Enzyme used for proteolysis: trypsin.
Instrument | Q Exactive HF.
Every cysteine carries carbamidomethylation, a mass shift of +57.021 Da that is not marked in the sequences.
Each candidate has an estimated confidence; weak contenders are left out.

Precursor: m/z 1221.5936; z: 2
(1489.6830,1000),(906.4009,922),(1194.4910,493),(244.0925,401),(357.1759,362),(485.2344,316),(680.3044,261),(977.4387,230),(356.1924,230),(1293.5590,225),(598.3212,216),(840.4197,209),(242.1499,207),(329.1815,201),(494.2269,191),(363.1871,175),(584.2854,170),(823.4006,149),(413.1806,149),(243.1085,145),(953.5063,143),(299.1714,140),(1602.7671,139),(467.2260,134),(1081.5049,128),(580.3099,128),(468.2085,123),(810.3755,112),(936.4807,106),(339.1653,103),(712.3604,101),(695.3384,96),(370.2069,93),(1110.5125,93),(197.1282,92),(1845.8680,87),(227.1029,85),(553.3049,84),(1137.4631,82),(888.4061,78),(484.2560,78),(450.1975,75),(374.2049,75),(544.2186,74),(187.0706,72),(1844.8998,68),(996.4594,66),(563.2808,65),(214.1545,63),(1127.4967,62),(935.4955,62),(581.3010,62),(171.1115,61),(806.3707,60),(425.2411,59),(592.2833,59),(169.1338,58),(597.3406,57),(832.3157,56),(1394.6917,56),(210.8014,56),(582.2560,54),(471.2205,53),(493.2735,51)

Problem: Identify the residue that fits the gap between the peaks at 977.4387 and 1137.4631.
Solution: Subtraction gives 160.0244, which matches the residue mass of cysteine (C) with carbamidomethylation (160.0306).

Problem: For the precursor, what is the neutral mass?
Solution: First m/z − 1.00728, then × 2: 2441.173 Da.

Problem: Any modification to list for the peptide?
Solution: None.

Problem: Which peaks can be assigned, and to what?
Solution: y3 +SEK 363.19 | y4 +M 494.23 | y5 +W 680.30 | y7 +PE 906.40 | y8 +A 977.44 | y9 +C 1137.46 | y10 +G 1194.49 | y11 +V 1293.56 | y13 +PV 1489.68 | y14 +L 1602.77 | b2 +DA 187.07 | b3 +G 244.09 | b4 +L 357.18 | b5 +Q 485.23 | b6 +I 598.32 | b7 +N 712.36 | b8 +Q 840.42 | b9 +L 953.51 | b4-H2O 339.17 | b5-H2O 467.23 | b5-NH3 468.21 | b6-H2O 580.31 | b7-NH3 695.34 | b8-NH3 823.40 | b9-H2O 935.50 | b9-NH3 936.48 | a4 329.18 | internal PV-CO 169.13 | internal GL 171.11 | internal PV 197.13 | internal LQ-CO 214.15 | internal PE 227.10 | internal LQ 242.15 | internal NQ 243.11 | internal GLQ 299.17 | internal QIN 356.19 | internal AGLQ 370.21 | internal PEW 413.18 | internal PEWM 544.22 | internal PVVGCA 584.29

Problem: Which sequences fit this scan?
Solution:
  DAGLQINQLPVVGCAPEWMSEK: 0.99

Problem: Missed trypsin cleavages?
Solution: Missed cleavages: none.

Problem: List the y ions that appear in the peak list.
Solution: y3, y4, y5, y7, y8, y9, y10, y11, y13 and y14.

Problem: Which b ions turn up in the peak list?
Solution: b2, b3, b4, b5, b6, b7, b8 and b9.